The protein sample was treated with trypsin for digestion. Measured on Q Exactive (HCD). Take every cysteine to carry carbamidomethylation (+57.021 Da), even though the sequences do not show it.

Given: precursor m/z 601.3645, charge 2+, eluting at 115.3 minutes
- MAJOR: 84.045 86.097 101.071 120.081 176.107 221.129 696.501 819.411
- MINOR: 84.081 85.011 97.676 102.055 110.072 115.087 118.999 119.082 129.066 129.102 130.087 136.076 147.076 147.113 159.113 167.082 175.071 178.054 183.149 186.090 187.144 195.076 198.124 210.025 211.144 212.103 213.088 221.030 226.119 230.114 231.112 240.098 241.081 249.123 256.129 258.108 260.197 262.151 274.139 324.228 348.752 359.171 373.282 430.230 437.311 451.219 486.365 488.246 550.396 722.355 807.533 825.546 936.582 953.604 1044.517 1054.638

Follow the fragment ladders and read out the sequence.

The precursor at m/z 601.3645, charge 2+, has a neutral mass of 1200.714 Da.

The y-ion series, read from the C-terminus, with a start of 19.018 (water plus a proton):
y1 147.113: +128.095 = K
y2 260.197: +113.084 = L/I
y3 373.282: +113.085 = L/I
y4 486.365: +113.083 = L/I
y6 696.501: +210.136 = maybe L/I + P; order not shown
y7 825.546: +129.045 = E
y8 953.604: +128.058 = Q
Last y -> MH+ (whole peptide): 248.12 = maybe F + T; order not shown

Sequence with mass gaps: [gap 248.12]QE[gap 210.136]LLLK. Any L could be I.

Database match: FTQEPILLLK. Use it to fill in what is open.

- FT: calculated 248.116, observed 248.12
- PI: calculated 210.137, observed 210.136
Its calculated mass is 1200.712 Da, and the precursor gives 1200.714.

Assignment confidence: 0.99
Peak labels: 84.045 imm. E-H2O, 84.081 imm. K-NH3, 86.097 imm. L/I, 101.071 imm. Q, 102.055 imm. E, 120.081 imm. F, 129.102 y(1)-H2O+, 130.087 y(1)-NH3+, 147.113 y(1)+, 183.149 internal PI-CO, 211.144 internal PI, 212.103 internal TQ-H2O, 221.129 a(2)+, 230.114 internal TQ, 231.112 b(2)-H2O+, 240.098 internal QE-H2O, 249.123 b(2)+, 258.108 internal QE, 260.197 y(2)+, 324.228 internal PIL, 348.752 y(6)++, 359.171 b(3)-H2O+, 373.282 y(3)+, 437.311 internal PILL, 486.365 y(4)+, 550.396 internal PILLL, 696.501 y(6)+, 807.533 y(7)-H2O+, 825.546 y(7)+, 936.582 y(8)-NH3+, 953.604 y(8)+